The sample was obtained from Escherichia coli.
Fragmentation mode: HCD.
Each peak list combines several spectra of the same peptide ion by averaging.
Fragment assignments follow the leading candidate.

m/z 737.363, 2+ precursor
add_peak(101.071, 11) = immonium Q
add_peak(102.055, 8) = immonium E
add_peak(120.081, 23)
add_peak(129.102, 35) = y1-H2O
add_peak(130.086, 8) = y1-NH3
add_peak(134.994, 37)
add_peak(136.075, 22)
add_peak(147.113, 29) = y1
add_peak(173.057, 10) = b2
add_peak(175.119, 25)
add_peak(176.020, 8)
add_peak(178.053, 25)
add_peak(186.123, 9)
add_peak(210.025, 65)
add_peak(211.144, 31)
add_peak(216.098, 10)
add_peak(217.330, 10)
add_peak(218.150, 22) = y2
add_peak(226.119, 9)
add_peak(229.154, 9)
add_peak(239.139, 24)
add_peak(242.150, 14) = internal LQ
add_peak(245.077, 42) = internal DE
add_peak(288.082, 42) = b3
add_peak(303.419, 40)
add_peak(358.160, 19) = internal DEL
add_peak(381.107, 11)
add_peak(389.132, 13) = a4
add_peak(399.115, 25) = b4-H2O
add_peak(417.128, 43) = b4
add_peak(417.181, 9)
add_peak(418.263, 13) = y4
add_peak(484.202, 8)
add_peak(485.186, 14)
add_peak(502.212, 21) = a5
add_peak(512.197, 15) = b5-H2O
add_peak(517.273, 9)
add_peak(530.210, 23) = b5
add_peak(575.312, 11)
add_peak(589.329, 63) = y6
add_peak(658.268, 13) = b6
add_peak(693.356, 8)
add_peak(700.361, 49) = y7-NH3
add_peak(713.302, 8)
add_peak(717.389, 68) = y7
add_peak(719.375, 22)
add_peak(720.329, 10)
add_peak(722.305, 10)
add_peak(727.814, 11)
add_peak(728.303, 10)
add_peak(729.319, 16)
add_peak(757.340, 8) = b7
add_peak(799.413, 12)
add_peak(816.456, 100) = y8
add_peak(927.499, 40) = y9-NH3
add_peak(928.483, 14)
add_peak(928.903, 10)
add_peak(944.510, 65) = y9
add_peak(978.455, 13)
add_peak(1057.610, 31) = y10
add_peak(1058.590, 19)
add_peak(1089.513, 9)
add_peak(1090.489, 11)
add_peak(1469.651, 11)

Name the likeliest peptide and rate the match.
GDDELQVQGNSLAK (firm)

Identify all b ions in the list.
b2, b3, b4, b5, b6 and b7.

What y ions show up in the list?
y1, y2, y4, y6, y7, y8, y9 and y10.

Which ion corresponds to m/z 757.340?
At m/z 757.340: b7, corresponding to the first 7 residues (GDDELQV), charge 1+.

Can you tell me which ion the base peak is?
m/z 816.456 is identified as y8, representing the last 8 residues (VQGNSLAK), charge 1+.